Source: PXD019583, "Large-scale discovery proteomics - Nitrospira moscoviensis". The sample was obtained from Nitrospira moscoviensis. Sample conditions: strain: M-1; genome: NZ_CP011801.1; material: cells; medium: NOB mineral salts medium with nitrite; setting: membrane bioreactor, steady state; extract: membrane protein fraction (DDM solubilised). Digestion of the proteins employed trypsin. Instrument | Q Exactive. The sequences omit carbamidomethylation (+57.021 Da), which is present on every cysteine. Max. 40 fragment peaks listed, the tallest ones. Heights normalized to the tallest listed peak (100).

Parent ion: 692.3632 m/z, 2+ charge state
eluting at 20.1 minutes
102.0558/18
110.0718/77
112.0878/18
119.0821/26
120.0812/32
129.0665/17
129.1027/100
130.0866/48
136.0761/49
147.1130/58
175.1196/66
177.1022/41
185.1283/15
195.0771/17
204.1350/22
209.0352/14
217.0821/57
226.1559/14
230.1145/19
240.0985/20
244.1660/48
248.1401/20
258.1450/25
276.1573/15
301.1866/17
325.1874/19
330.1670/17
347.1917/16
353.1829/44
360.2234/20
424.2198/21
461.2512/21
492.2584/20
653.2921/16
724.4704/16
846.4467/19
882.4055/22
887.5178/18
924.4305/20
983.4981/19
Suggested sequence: SELAHDVTALAEK (prob. 0.99)
Monoisotopic mass: 1382.7042 Da; Precursor error: +5.6 ppm; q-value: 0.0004; Protein match: Uncharacterized protein (NITMOv2_3176, A0A0K2GF38); Residues: 348-360; Organism: Nitrospira moscoviensis; Observed mass: 1382.712 Da
Fragment matches:
102.0558  immonium E
110.0718  immonium H
129.1027  y(1)-H2O
130.0866  y(1)-NH3
147.1130  y(1)
217.0821  b(2)
258.1450  y(2)-H2O
276.1573  y(2)
330.1670  b(3)
347.1917  y(3)
492.2584  y(9)²⁺
653.2921  b(6)
846.4467  y(8)
924.4305  b(9)
983.4981  y(9)